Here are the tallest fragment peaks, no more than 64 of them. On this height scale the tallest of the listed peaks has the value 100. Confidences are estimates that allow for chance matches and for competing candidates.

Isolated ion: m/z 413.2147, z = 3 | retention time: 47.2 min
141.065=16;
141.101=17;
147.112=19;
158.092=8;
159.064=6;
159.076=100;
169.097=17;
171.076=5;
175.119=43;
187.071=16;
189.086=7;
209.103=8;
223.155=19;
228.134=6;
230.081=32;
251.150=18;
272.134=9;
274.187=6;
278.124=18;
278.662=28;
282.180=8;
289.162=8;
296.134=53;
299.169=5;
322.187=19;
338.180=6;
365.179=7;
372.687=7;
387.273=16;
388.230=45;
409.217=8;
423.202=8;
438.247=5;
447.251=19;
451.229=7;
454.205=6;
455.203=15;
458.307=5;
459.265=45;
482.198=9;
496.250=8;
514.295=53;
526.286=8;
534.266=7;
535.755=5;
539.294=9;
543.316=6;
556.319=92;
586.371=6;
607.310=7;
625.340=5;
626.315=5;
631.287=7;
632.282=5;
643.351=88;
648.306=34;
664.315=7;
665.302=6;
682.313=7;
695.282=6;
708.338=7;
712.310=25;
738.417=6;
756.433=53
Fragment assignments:
175.119 → y1
289.162 → y2
388.230 → y3
459.265 → y4
556.319 → y5
278.662 → y5^2
643.351 → y6
756.433 → y7
447.251 → y8^2
526.286 → y10^2
187.071 → b2
482.198 → b5
682.313 → b7
158.092 → y1-NH3
272.134 → y2-NH3
539.294 → y5-NH3
625.340 → y6-H2O
738.417 → y7-H2O
438.247 → y8-H2O^2
159.076 → a2
454.205 → a5
141.101 → int. PA-CO
169.097 → int. PA
209.103 → int. AH
223.155 → int. HL-CO
251.150 → int. HL
278.124 → int. SAH-H2O
296.134 → int. SAH
322.187 → int. AHL
338.180 → int. HLS
409.217 → int. SAHL
First choice: DASAHLSPAVNR
ID confidence: confident
Modified residues: none
Calculated monoisotopic mass: 1236.6211 Da
Mass error: +0.9 ppm
Bonds covered: 9 of 11
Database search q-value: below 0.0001
From protein: Dihydrolipoyllysine-residue succinyltransferase component of 2-oxoglutarate dehydrogenase complex (B9G79_05645, A0A1Z3N6M0)
Protein positions: 111-122
Measured neutral mass: 1236.622 Da
Order not fixed by the main ion series: D1-A2, S3-A4

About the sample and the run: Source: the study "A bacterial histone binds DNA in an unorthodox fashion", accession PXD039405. Sample conditions: organism: Bdellovibrio bacteriovorus; material: cells; extract: whole cell extract; method: Q Exactive, HCD, 120 min gradient. Digestion protease: trypsin. Peptides were fragmented with HCD.